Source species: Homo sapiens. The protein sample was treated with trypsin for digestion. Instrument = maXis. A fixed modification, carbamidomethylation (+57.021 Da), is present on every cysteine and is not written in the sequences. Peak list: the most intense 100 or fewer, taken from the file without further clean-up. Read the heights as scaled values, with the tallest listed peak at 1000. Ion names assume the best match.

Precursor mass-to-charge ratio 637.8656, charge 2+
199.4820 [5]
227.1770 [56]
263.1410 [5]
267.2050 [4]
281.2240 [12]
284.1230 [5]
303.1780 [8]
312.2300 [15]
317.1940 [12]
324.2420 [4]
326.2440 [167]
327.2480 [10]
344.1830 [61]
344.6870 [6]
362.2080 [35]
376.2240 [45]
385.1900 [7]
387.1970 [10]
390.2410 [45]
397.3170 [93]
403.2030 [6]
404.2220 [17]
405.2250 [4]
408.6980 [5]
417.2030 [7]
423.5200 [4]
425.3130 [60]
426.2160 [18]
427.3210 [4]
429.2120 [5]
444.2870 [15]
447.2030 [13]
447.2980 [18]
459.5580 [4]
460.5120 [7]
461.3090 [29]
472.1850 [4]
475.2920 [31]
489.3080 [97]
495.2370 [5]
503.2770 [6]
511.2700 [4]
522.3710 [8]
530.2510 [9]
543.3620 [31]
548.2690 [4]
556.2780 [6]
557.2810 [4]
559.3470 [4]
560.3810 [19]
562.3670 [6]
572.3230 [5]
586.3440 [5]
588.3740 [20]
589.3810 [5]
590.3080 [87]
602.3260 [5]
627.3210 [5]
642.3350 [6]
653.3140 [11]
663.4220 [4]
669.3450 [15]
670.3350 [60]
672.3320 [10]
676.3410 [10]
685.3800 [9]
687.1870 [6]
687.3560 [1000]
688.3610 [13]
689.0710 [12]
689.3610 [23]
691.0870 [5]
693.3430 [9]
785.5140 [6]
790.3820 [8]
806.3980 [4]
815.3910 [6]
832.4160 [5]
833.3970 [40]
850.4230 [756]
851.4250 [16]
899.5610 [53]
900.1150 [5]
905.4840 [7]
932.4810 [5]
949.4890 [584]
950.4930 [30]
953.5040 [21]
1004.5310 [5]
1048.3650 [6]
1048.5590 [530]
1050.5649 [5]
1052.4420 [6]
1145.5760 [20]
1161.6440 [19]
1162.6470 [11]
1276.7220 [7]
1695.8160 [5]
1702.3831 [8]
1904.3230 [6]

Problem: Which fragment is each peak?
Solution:
* 227.18 = b_2
* 263.14 = int. VY
* 303.18 = y_2
* 312.23 = int. LVV
* 326.24 = b_3
* 327.25 = b_3 isotope
* 344.18 = y_5++
* 344.69 = y_5++ isotope
* 362.21 = int. VVY
* 385.19 = int. PWT
* 387.20 = y_3-NH3
* 397.32 = a_4
* 404.22 = y_3
* 405.23 = y_3 isotope
* 417.20 = y_6-NH3++
* 425.31 = b_4
* 447.20 = int. YPW
* 475.29 = int. LVVY
* 560.38 = a_5
* 572.32 = y_9-H2O++
* 588.37 = b_5
* 589.38 = b_5 isotope
* 590.31 = y_4
* 669.35 = y_5-H2O
* 670.34 = y_5-NH3
* 687.36 = y_5
* 688.36 = y_5 isotope
* 832.42 = y_6-H2O
* 833.40 = y_6-NH3
* 850.42 = y_6
* 851.43 = y_6 isotope
* 949.49 = y_7
* 950.49 = y_7 isotope
* 1048.56 = y_8
* 1161.64 = y_9
* 1162.65 = y_9 isotope

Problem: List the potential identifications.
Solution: LLVVYPWTQR (very strong)

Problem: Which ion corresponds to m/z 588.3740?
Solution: The m/z 588.3740 peak is b_5, meaning the first 5 residues (LLVVY), charge 1+.

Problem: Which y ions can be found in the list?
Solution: y2, y3, y4, y5, y6, y7, y8 and y9.